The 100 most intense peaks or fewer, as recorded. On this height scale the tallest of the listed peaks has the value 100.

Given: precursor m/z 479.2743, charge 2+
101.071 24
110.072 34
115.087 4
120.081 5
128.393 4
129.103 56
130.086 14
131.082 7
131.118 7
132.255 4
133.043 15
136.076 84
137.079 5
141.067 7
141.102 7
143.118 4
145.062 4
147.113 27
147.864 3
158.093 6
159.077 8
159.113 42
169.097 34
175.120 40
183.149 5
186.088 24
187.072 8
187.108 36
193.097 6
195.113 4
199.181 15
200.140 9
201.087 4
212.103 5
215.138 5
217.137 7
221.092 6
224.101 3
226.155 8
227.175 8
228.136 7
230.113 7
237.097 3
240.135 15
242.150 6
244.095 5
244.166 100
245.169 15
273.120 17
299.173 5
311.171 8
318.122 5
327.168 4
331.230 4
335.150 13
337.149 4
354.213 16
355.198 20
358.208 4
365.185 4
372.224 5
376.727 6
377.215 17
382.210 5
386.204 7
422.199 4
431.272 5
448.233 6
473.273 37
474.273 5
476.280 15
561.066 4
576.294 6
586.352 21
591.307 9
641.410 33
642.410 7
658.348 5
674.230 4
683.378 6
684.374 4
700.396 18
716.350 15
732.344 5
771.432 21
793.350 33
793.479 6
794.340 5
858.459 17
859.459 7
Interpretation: VSANITQPK (99%)
Modified residues: none
Formula: C41H72N12O14
Calculated mass: 956.5291 Da
Bond coverage: 8 of 8
Protein: dihydroxy-acid dehydratase (NCU04579, Q1K658)
Organism: Neurospora crassa
Measured neutral mass: 956.534 Da
Fragment matches: 101.071 imm Q, 129.103 y1-H2O, 130.086 y1-NH3, 147.113 y1, 159.113 a2, 169.097 b2-H2O, 187.108 b2, 226.155 y2-H2O, 228.136 y4-H2O++, 240.135 b3-H2O, 244.166 y2, 245.169 y2 isotope, 273.120 SAN internal, 299.173 ANI internal, 327.168 TQP internal, 354.213 y3-H2O, 355.198 y3-NH3, 372.224 y3, 377.215 y7-H2O++, 386.204 SANI internal, 473.273 y4, 474.273 y4 isotope, 586.352 y5, 683.378 y6-NH3, 700.396 y6, 771.432 y7, 858.459 y8, 859.459 y8 isotope

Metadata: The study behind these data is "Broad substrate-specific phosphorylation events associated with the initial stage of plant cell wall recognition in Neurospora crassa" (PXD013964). The sample was taken from Neurospora crassa. Sample conditions: strain: FGSC 2489; genotype: wild type; medium: Vogel's salts, pre-grown on 2% sucrose; treatment: D-xylose; dose: 2 mM; time: 2 minute. Digestion: trypsin. The instrument was Q Exactive.